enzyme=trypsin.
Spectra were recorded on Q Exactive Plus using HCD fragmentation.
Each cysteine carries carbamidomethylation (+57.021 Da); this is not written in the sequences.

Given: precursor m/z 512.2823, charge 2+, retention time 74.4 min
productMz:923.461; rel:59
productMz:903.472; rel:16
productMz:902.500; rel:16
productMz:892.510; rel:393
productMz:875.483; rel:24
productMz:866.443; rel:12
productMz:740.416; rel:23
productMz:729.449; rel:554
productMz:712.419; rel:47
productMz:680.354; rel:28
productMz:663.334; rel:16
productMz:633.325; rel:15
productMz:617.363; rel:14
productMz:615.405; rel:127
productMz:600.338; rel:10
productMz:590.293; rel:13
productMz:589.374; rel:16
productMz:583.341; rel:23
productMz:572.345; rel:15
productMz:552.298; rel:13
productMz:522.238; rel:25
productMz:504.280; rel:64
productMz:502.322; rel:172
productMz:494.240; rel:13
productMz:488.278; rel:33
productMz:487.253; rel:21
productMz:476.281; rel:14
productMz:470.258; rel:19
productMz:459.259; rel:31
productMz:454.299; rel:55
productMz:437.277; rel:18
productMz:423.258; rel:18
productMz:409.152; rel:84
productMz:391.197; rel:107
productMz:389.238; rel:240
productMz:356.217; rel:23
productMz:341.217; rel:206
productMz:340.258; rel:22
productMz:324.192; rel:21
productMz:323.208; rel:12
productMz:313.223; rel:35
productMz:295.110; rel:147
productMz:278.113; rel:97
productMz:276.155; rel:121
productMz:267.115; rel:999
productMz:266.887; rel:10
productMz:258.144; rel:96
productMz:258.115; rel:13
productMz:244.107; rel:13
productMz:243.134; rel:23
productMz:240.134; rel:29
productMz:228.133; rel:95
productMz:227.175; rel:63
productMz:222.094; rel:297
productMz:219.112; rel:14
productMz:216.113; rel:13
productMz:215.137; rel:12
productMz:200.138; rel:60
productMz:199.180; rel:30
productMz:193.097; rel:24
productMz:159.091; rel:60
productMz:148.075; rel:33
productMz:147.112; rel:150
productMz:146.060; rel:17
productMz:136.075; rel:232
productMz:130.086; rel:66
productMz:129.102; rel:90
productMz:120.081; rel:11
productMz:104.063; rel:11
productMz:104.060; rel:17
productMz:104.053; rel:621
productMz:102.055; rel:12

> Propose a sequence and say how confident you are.
MYNLLLEK (confidence 99%)

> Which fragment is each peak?
imm E 102.055; imm M 104.053; y1-H2O 129.102; y1-NH3 130.086; imm Y 136.075; y1 147.112; int(LL-CO) 199.180; int(NL-CO) 200.138; int(LE-CO) 215.137; int(LL) 227.175; int(NL) 228.133; int(LE) 243.134; y2-H2O 258.144; a2 267.115; y2 276.155; int(YN) 278.113; b2 295.110; int(LLL) 340.258; int(NLL) 341.217; int(LLE) 356.217; y3 389.238; int(YNL) 391.197; b3 409.152; int(NLLL) 454.299; a4 494.240; y4 502.322; int(YNLL) 504.280; b4 522.238; y5 615.405; y6-NH3 712.419; y6 729.449; y7-NH3 875.483; y7 892.510

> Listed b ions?
b2, b3 and b4.